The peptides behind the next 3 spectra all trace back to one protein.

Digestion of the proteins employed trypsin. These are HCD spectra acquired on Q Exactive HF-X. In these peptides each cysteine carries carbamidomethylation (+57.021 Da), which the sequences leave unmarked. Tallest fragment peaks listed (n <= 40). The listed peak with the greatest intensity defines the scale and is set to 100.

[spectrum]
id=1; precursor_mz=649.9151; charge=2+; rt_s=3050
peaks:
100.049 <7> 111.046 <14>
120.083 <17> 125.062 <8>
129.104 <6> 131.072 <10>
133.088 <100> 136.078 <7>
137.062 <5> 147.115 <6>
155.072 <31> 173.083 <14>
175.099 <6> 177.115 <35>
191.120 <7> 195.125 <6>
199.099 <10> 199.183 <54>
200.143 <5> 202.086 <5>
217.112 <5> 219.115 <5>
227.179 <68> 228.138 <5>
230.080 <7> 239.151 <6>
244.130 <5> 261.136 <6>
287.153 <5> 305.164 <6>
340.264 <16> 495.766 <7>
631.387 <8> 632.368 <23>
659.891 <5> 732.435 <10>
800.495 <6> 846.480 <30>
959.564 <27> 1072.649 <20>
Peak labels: 147.115 y1 | 631.387 y6 | 732.435 y7 | 846.480 y8 | 959.564 y9 | 1072.649 y10 | 227.179 b2 | 340.264 b3 | 129.104 y1-H2O | 199.183 a2
Best match: ILIINTGVQSIK
Confidence: 0.99
Could also be: nothing close

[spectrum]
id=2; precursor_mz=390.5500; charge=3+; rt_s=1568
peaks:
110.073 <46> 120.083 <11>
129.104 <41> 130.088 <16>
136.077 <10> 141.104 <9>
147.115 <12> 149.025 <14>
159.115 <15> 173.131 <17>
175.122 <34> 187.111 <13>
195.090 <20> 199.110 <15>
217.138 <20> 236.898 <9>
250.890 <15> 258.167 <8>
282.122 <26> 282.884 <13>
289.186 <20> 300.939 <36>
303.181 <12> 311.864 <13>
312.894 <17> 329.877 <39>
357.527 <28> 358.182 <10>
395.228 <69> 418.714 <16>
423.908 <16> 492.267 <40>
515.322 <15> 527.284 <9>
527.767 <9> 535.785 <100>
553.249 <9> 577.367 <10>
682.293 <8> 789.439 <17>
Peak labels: 175.122 y1 | 577.367 y4 | 289.186 y4^2 | 789.439 y6 | 395.228 y6^2 | 492.267 y8^2 | 535.785 y9^2 | 357.527 y9^3 | 187.111 b2 | 159.115 a2 | 195.090 int GH | 282.122 int SGH | 110.073 Imm-H | 120.083 Imm-F
Best match: VSGHPDFVRR
Confidence: 0.99
Could also be: nothing close

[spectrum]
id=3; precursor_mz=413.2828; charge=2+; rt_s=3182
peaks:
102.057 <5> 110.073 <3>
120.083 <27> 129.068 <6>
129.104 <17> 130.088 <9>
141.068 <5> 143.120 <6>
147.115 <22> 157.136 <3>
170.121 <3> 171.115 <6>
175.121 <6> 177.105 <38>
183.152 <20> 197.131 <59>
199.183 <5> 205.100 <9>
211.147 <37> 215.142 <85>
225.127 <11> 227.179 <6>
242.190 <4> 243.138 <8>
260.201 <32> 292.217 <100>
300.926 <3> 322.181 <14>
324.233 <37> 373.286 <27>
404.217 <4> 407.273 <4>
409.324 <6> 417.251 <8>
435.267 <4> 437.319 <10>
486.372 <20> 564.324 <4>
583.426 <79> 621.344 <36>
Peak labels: 147.115 y1 | 260.201 y2 | 373.286 y3 | 486.372 y4 | 583.426 y5 | 292.217 y5^2 | 243.138 b2 | 129.104 y1-H2O | 130.088 y1-NH3 | 242.190 y2-H2O | 225.127 b2-H2O | 322.181 b3-H2O | 435.267 b4-H2O | 102.057 a1 | 215.142 a2 | 183.152 int LP-CO | 199.183 int LI-CO | 211.147 int LP | 227.179 int LI | 324.233 int LPL | 437.319 int LPLI
Best match: ELPLILK
Confidence: 0.99
Could also be: nothing close

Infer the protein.
Probable butyrate kinase (buk, A0A2X0QIZ3, Brochothrix thermosphacta).

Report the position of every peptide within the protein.
ILIINTGVQSIK (14-25), VSGHPDFVRR (152-161), ELPLILK (247-253).

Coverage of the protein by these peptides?
Of 373 residues, they cover 29 (8%).